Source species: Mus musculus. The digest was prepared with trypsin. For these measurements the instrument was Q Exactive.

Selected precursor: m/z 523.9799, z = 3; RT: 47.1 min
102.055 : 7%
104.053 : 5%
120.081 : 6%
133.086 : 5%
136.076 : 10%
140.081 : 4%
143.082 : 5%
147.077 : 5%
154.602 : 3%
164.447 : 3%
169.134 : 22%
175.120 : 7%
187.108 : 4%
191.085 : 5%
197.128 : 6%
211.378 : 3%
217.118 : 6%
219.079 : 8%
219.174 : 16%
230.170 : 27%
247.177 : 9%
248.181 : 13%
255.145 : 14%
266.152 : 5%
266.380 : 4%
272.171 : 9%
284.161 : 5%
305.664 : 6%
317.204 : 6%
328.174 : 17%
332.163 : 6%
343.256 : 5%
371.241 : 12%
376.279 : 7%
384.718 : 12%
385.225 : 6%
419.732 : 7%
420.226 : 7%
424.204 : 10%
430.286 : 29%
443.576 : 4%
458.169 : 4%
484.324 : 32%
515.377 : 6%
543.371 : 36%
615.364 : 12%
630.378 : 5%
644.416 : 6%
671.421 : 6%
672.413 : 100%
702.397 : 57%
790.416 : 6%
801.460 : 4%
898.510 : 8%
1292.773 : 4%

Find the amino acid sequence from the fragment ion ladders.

For precursor m/z 523.9799 and charge 3+: neutral mass 1568.918 Da.

Series: y; read from: C-terminus; start: water plus a proton (19.018):
y1 175.120: +156.102 = R
y2 272.171: +97.051 = P
y3 371.241: +99.070 = V
y4 484.324: +113.083 = L/I
y5 615.364: +131.040 = M
y6 702.397: +87.033 = S
y7 801.460: +99.063 = V
y8 898.510: +97.050 = P
Spacing between the final y ion and MH+: 671.42 = a gap that this step does not resolve

b series (read from the N-terminus; start 1.007, a proton):
b1 317.204: +316.197 = S with the terminal +229.16
b2 430.286: +113.082 = L/I
b3 543.371: +113.085 = L/I
b4 672.413: +129.042 = E

The peptide assignment is [+229.1629]-SLIEPVSMIVPR, for which the calculated mass is 1568.916 Da. These steps cannot tell L from I.

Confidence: confident, 99%
Fragment assignments: {"b4": 672.41, "y6": 702.40, "b3": 543.37, "y4": 484.32, "b2": 430.29, "cleaved tag": 230.17, "internal-PV-CO": 169.13, "y2-NH3": 255.15, "y3": 371.24, "y5": 615.36, "y2": 272.17, "y8": 898.51, "internal-SM": 219.08, "imm E": 102.06, "y1": 175.12, "internal-PV": 197.13, "b1": 317.20, "internal-SMI": 332.16, "a4": 644.42, "a3": 515.38, "internal-PVS-H2O": 266.15, "internal-PVS": 284.16, "imm M": 104.05, "internal-SM-CO": 191.09, "y7": 801.46, "internal-VS": 187.11}